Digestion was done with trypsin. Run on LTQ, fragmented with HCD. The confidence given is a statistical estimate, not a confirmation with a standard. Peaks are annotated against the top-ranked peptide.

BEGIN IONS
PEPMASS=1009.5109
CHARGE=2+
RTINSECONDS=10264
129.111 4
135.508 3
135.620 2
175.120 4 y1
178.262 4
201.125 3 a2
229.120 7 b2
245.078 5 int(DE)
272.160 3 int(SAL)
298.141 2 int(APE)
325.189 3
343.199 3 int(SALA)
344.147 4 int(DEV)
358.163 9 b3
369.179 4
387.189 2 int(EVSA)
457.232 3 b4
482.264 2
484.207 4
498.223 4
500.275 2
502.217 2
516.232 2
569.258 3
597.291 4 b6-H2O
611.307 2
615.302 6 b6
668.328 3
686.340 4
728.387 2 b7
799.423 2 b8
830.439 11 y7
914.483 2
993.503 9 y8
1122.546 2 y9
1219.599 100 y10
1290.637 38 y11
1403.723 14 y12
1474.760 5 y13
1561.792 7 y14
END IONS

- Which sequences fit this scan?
  LDEVSALAPEYPGWMLAR
Confidence in the match: secure, 99%

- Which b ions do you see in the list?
  b2, b3, b4, b6, b7 and b8.

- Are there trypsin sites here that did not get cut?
  None present.

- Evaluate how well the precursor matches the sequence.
  Using the theoretical m/z of 1009.5062, one obtains an error of +4.6 ppm.